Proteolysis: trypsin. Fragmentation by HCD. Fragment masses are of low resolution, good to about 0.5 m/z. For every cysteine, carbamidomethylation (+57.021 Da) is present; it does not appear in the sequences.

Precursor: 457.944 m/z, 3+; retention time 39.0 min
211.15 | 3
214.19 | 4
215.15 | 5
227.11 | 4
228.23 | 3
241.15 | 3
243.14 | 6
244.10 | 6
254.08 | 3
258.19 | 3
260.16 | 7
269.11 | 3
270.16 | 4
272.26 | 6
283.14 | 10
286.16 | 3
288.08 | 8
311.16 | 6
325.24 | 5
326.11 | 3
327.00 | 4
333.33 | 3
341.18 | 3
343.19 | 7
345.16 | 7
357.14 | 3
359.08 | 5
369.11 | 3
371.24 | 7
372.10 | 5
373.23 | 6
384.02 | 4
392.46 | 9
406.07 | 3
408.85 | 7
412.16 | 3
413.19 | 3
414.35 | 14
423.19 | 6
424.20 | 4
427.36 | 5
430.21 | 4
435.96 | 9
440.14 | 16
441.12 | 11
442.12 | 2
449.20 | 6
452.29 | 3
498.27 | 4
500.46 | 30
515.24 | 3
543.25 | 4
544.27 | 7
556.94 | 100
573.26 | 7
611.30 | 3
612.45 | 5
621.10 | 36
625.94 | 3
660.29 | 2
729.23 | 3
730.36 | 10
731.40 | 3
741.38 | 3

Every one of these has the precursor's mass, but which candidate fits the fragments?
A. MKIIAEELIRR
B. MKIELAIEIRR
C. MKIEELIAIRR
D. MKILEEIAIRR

It's C: MKIEELIAIRR. Matching b and y ions: 6 for A, 7 for B, 10 for C and 8 for D.

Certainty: almost certain
Matched peaks: 556.94 is y9++ | 621.10 is y10++ | 500.46 is y8++ | 414.35 is y10+++ | 435.96 is y7++ | 260.16 is b2 | 373.23 is b3 | 515.24 is y4